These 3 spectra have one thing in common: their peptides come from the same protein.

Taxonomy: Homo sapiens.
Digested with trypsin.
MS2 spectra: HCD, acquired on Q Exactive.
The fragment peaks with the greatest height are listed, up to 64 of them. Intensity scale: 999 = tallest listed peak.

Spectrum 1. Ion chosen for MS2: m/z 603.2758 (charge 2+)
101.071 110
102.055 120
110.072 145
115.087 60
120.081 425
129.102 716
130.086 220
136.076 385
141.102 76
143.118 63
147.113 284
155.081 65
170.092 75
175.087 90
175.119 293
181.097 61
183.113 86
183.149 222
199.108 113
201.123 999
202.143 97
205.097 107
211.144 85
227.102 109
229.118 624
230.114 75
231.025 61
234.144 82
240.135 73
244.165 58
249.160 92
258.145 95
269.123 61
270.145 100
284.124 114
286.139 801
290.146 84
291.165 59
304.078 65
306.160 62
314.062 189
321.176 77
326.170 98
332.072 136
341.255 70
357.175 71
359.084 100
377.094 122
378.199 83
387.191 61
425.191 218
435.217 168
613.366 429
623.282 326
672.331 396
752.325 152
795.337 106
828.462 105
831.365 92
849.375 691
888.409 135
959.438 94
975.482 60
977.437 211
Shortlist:
- DLGAPEGMGSGSK	almost certain
Fragment ions:
101.071 110 ?
102.055 120 immonium E
110.072 145 ?
115.087 60 ?
120.081 425 ?
129.102 716 y1-H2O
130.086 220 y1-NH3
136.076 385 ?
141.102 76 ?
143.118 63 ?
147.113 284 y1
155.081 65 ?
170.092 75 ?
175.087 90 ?
175.119 293 ?
181.097 61 ?
183.113 86 ?
183.149 222 ?
199.108 113 int(PE-CO)
201.123 999 a2
202.143 97 ?
205.097 107 ?
211.144 85 ?
227.102 109 int(PE)
229.118 624 b2
230.114 75 ?
231.025 61 ?
234.144 82 y2
240.135 73 ?
244.165 58 ?
249.160 92 ?
258.145 95 a3
269.123 61 ?
270.145 100 ?
284.124 114 int(PEG)
286.139 801 b3
290.146 84 ?
291.165 59 y3
304.078 65 ?
306.160 62 ?
314.062 189 ?
321.176 77 ?
326.170 98 ?
332.072 136 ?
341.255 70 ?
357.175 71 b4
359.084 100 ?
377.094 122 ?
378.199 83 y4
387.191 61 ?
425.191 218 y9++
435.217 168 y5
613.366 429 ?
623.282 326 y7
672.331 396 ?
752.325 152 y8
795.337 106 ?
828.462 105 ?
831.365 92 y9-H2O
849.375 691 y9
888.409 135 ?
959.438 94 ?
975.482 60 ?
977.437 211 y11

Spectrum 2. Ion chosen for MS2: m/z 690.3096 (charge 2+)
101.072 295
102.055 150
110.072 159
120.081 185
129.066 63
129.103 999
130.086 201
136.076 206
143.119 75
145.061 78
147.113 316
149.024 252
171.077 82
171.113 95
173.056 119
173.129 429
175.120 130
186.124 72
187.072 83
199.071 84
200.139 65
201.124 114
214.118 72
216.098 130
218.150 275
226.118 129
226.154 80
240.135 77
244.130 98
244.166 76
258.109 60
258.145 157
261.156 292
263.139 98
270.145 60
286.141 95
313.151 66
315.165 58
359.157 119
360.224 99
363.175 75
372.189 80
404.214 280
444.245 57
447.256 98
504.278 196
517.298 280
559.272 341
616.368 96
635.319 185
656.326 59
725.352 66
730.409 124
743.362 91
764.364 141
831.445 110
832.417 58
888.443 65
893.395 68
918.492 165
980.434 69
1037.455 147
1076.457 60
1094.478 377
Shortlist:
- DGLGGSEEMGSVNK	almost certain
Fragment ions:
101.072 295 ?
102.055 150 immonium E
110.072 159 ?
120.081 185 ?
129.066 63 ?
129.103 999 y1-H2O
130.086 201 y1-NH3
136.076 206 ?
143.119 75 ?
145.061 78 a2
147.113 316 y1
149.024 252 ?
171.077 82 ?
171.113 95 ?
173.056 119 b2
173.129 429 ?
175.120 130 ?
186.124 72 ?
187.072 83 ?
199.071 84 ?
200.139 65 ?
201.124 114 ?
214.118 72 ?
216.098 130 ?
218.150 275 ?
226.118 129 ?
226.154 80 ?
240.135 77 ?
244.130 98 y2-NH3
244.166 76 ?
258.109 60 ?
258.145 157 a3
261.156 292 y2
263.139 98 ?
270.145 60 ?
286.141 95 b3
313.151 66 ?
315.165 58 int(LGGS)
359.157 119 ?
360.224 99 y3
363.175 75 ?
372.189 80 ?
404.214 280 ?
444.245 57 ?
447.256 98 y4
504.278 196 y5
517.298 280 ?
559.272 341 ?
616.368 96 ?
635.319 185 y6
656.326 59 ?
725.352 66 ?
730.409 124 ?
743.362 91 ?
764.364 141 y7
831.445 110 ?
832.417 58 ?
888.443 65 ?
893.395 68 ?
918.492 165 ?
980.434 69 y9
1037.455 147 y10
1076.457 60 ?
1094.478 377 y11

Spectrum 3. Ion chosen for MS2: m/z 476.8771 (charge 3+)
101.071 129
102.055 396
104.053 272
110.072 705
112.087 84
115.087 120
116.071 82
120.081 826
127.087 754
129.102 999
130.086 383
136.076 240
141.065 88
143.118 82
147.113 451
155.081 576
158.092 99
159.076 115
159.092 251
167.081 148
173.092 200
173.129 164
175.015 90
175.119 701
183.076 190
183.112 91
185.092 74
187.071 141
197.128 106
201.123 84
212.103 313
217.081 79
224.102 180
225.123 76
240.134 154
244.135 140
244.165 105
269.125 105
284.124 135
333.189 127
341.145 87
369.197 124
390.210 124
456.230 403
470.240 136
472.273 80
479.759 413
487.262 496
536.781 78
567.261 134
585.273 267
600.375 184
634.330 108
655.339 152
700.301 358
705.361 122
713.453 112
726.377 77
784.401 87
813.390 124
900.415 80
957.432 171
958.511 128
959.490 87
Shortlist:
- GPGEMGSLDESGHR	almost certain
Fragment ions:
101.071 129 ?
102.055 396 immonium E
104.053 272 immonium M
110.072 705 immonium H
112.087 84 immonium R-NH3
115.087 120 ?
116.071 82 ?
120.081 826 ?
127.087 754 a2
129.102 999 ?
130.086 383 ?
136.076 240 ?
141.065 88 ?
143.118 82 ?
147.113 451 ?
155.081 576 b2
158.092 99 y1-NH3
159.076 115 ?
159.092 251 ?
167.081 148 ?
173.092 200 ?
173.129 164 ?
175.015 90 ?
175.119 701 y1
183.076 190 ?
183.112 91 ?
185.092 74 ?
187.071 141 ?
197.128 106 ?
201.123 84 ?
212.103 313 b3
217.081 79 ?
224.102 180 ?
225.123 76 ?
240.134 154 ?
244.135 140 ?
244.165 105 ?
269.125 105 ?
284.124 135 int(PGE)
333.189 127 ?
341.145 87 b4
369.197 124 y3
390.210 124 ?
456.230 403 y4
470.240 136 ?
472.273 80 ?
479.759 413 ?
487.262 496 ?
536.781 78 ?
567.261 134 y5-H2O
585.273 267 y5
600.375 184 ?
634.330 108 ?
655.339 152 ?
700.301 358 y6
705.361 122 ?
713.453 112 ?
726.377 77 ?
784.401 87 ?
813.390 124 y7
900.415 80 y8
957.432 171 y9
958.511 128 ?
959.490 87 ?
Probably co-isolated: KEPAASAAAFPSQR/3 at m/z 477.58, with y3 390.21, y4 487.26, y5 634.33, b7 655.34, b8 726.38

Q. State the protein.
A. Isoform 5 of Immunoglobulin-like and fibronectin type III domain-containing protein 1 (IGFN1, Q86VF2-5).